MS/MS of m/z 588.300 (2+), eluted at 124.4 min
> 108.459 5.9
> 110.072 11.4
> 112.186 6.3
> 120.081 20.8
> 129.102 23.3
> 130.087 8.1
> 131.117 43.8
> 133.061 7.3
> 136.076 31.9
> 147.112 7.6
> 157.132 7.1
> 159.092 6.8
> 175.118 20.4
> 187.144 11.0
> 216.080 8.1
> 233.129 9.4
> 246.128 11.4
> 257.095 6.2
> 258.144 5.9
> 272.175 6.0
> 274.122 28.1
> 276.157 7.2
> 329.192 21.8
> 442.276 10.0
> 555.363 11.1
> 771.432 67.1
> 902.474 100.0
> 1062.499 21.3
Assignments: 175.12 -> y_1, 246.13 -> a_2, 274.12 -> b_2, 329.19 -> y_3, 442.28 -> y_4, 555.36 -> y_5, 771.43 -> y_7, 902.47 -> y_8, 1062.50 -> y_9
Proposed sequence: LC[+57.0215]MSELLGPR 99%
Modifications: carbamidomethylation on C2 | Theoretical neutral mass: 1174.5839 Da | Backbone bonds with an ion: 7 of 9 | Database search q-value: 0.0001 | Measured neutral mass: 1174.585 Da | Order not shown by the fragments: S4-E5, G8-P9

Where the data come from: Proteolysis was carried out with trypsin. Instrument for these spectra: Q Exactive.